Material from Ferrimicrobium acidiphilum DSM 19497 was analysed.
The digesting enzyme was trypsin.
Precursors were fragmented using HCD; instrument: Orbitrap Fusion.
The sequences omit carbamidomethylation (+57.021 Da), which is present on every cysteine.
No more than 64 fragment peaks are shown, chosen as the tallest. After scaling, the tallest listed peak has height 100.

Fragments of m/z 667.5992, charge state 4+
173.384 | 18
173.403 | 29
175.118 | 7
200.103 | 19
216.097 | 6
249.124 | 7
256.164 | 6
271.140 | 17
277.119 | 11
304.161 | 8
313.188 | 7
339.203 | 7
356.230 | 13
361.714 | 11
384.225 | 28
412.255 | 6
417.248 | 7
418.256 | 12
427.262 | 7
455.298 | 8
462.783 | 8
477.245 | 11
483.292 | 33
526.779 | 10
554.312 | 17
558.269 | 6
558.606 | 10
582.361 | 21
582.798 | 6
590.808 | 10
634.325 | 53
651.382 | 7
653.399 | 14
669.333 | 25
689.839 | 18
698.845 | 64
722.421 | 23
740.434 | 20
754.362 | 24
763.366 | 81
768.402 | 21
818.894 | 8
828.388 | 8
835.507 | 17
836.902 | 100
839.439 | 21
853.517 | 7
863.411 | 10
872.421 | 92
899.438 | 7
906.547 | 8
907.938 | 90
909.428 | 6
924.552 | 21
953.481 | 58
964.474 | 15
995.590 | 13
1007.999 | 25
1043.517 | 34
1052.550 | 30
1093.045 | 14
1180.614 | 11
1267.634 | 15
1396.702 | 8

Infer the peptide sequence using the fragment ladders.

Converting the precursor at m/z 667.5992 (4+) to neutral mass gives 2666.368 Da.

Starting from water plus a proton (19.018), the y series reads from the C-terminus:
y1 175.118: +156.100 = R
y2 304.161: +129.043 = E
y3 417.248: +113.087 = L/I
y5 669.333: +252.085 = a gap consistent with D + H
y6 768.402: +99.069 = V
y7 839.439: +71.037 = A
y8 953.481: +114.042 = N
y9 1052.550: +99.069 = V
y10 1180.614: +128.064 = Q
y11 1267.634: +87.020 = S
Last y ion to whole peptide (MH+): 1399.74 = an unassigned stretch

b-ion series, N-terminus onward, starting at 1.007 (a proton):
b 200.103: +199.096 = a gap consistent with A + Q
b 271.140: +71.037 = A
b 384.225: +113.085 = L/I
b 483.292: +99.067 = V
b 582.361: +99.069 = V
b 653.399: +71.038 = A
b 740.434: +87.035 = S
b 853.517: +113.083 = L/I
b 924.552: +71.035 = A
b 995.590: +71.038 = A

From b 995.590, y 1267.634 and the neutral mass: 405.16 = an unassigned stretch

What the steps support is {199.096}ALVVASLAA{405.16}SQVNAV{252.085}LER; they leave the rest open. L is written for L/I.

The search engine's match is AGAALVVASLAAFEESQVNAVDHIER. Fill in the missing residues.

Gap 199.096 -> AGA (199.096)
Gap 405.16 -> FEE (405.154)
Gap 252.085 -> DH (252.086)
The peptide's calculated mass is 2666.366 Da.

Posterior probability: 0.99
Peak annotations: y1 = 175.118; b3 = 200.103; int. SQ = 216.097; int. FE-CO = 249.124; int. AAL = 256.164; b4 = 271.140; int. FE = 277.119; y2 = 304.161; int. GAAL = 313.188; a5 = 356.230; b5 = 384.225; y3 = 417.248; a6 = 455.298; y8(2+) = 477.245; b6 = 483.292; y9(2+) = 526.779; y14(3+) = 558.269; y14(3+) M+1 = 558.606; b7 = 582.361; y10(2+) = 590.808; y11(2+) = 634.325; b8 = 653.399; y5 = 669.333; y12-H2O(2+) = 689.839; y12(2+) = 698.845; b9-H2O = 722.421; b9 = 740.434; y13-H2O(2+) = 754.362; y13(2+) = 763.366; y6 = 768.402; y14-NH3(2+) = 828.388; b10-H2O = 835.507; y14(2+) = 836.902; y7 = 839.439; b10 = 853.517; y15-H2O(2+) = 863.411; y15(2+) = 872.421; b11-H2O = 906.547; y16(2+) = 907.938; b11 = 924.552; y8 = 953.481; y17(2+) = 964.474; b12 = 995.590; y18(2+) = 1007.999; y19(2+) = 1043.517; y9 = 1052.550; y20(2+) = 1093.045; y10 = 1180.614; y11 = 1267.634